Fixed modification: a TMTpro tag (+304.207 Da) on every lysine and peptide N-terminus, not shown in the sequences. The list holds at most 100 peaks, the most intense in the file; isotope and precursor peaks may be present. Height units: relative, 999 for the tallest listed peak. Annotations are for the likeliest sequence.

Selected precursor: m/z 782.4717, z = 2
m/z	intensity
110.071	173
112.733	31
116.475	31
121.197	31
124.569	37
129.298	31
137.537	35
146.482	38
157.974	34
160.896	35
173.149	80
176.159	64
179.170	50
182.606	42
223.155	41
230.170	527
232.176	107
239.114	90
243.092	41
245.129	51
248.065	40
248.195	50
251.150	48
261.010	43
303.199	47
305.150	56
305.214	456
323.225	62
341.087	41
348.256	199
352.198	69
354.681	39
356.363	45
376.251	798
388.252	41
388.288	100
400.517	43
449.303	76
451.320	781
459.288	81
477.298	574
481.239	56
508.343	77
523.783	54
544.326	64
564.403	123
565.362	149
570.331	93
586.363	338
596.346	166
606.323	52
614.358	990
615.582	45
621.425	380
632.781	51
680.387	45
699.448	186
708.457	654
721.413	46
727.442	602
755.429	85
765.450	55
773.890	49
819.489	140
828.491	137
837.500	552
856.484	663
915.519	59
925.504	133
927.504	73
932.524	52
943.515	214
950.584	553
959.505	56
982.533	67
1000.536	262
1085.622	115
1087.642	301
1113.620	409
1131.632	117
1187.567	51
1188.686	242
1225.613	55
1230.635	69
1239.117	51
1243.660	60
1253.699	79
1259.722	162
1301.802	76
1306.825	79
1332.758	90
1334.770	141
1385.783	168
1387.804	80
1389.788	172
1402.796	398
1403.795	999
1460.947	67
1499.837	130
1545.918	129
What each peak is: 451.320 (y1 +K); 564.403 (y2 +L); 621.425 (y3 +G); 708.457 (y4 +S); 837.500 (y5 +E); 950.584 (y6 +L); 1087.642 (y7 +H); 544.326 (y7^2); 1188.686 (y8 +T); 376.251 (b1 +A); 477.298 (b2 +T); 614.358 (b3 +H); 727.442 (b4 +L); 856.484 (b5 +E); 943.515 (b6 +S); 1000.536 (b7 +G); 1113.620 (b8 +L); 819.489 (y5-H2O); 459.288 (b2-H2O); 596.346 (b3-H2O); 925.504 (b6-H2O); 982.533 (b7-H2O); 348.256 (a1); 449.303 (a2); 586.363 (a3); 699.448 (a4); 828.491 (a5); 915.519 (a6); 1085.622 (a8); 223.155 (int(HL-CO)); 239.114 (int(TH)); 251.150 (int(HL)); 352.198 (int(THL)); 481.239 (int(THLE)); 110.071 (immonium H); 305.214 (tag ion)
Proposed peptides:
* ATHLESGLK [99%]
Elemental formula: C57[13C]14H120N14[15N]4O20
Calculated monoisotopic mass: 1562.9277 Da
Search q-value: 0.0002
Protein match: Sodium-dependent neutral amino acid transporter B(0)AT3 (Slc6a18, O88576)
Measured neutral mass: 1562.929 Da
Order not shown by the fragments: none

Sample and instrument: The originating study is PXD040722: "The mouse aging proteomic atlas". The sample was obtained from Mus musculus. The sample: strain: C57BL/6J; genotype: wild type; mixed in run: ages 6, 15, 24 and 30 months. The protease here was trypsin. Tandem mass spectra were obtained on Orbitrap Fusion Lumos.